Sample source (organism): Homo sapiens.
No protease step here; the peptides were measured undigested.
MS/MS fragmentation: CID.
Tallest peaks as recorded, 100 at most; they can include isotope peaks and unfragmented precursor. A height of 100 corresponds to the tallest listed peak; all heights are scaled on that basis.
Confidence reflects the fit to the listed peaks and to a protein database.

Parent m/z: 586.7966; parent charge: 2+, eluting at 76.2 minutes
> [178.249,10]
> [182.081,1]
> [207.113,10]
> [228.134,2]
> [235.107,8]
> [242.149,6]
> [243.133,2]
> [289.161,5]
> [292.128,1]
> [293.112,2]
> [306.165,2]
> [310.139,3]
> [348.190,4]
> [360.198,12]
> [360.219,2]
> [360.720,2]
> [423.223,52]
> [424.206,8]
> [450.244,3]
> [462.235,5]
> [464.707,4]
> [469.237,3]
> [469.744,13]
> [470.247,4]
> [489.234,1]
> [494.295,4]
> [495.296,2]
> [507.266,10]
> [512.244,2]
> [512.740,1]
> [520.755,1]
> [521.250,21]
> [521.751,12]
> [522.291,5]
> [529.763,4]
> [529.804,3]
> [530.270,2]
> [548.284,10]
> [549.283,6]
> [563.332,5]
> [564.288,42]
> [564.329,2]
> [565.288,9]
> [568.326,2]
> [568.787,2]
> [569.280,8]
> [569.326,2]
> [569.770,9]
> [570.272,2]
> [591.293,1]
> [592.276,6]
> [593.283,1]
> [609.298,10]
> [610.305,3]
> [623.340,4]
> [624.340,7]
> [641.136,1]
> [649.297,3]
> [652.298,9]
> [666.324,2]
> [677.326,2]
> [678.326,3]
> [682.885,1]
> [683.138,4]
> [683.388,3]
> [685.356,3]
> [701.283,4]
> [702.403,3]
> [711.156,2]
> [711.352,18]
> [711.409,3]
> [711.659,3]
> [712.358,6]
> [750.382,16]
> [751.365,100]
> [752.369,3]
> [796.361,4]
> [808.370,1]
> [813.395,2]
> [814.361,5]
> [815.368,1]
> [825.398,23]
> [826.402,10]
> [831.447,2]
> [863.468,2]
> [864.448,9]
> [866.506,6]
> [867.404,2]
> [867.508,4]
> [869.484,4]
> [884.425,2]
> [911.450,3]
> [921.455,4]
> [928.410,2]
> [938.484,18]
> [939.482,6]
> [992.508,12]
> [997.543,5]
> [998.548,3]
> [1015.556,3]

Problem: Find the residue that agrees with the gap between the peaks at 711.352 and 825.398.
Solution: A residue mass of 114.043, that of asparagine (N), matches the observed gap of 114.046.

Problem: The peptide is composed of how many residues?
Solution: The peptide has 10 residues.

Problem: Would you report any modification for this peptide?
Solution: No, none.

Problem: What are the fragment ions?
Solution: 207.113 [a2] | 235.107 [b2] | 289.161 [y2] | 348.190 [b3] | 360.198 [y3] | 462.235 [b4] | 469.744 [y8^2+] | 470.247 [y8^2+ 13C] | 507.266 [y4] | 564.288 [y5] | 565.288 [y5 13C] | 591.293 [b5-H2O] | 592.276 [b5-NH3] | 593.283 [b5-NH3 13C] | 609.298 [b5] | 610.305 [b5 13C] | 649.297 [b6-NH3] | 666.324 [b6] | 711.352 [y6] | 712.358 [y6 13C] | 796.361 [b7-NH3] | 808.370 [y7-NH3] | 813.395 [b7] | 825.398 [y7] | 826.402 [y7 13C] | 867.404 [b8-NH3] | 884.425 [b8] | 921.455 [y8-NH3] | 938.484 [y8] | 939.482 [y8 13C]

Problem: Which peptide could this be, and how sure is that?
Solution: SFLNFGFANR (prob. 99%)
Probably mixed in: VYPEYVIQY (2+), giving 182.081 [y1] | 310.139 [y2] | 423.223 [y3] | 489.234 [b4] | 522.291 [y4] | 652.298 [b5] | 685.356 [y5] | 751.365 [b6] | 864.448 [b7] | 911.450 [y7] | 992.508 [b8]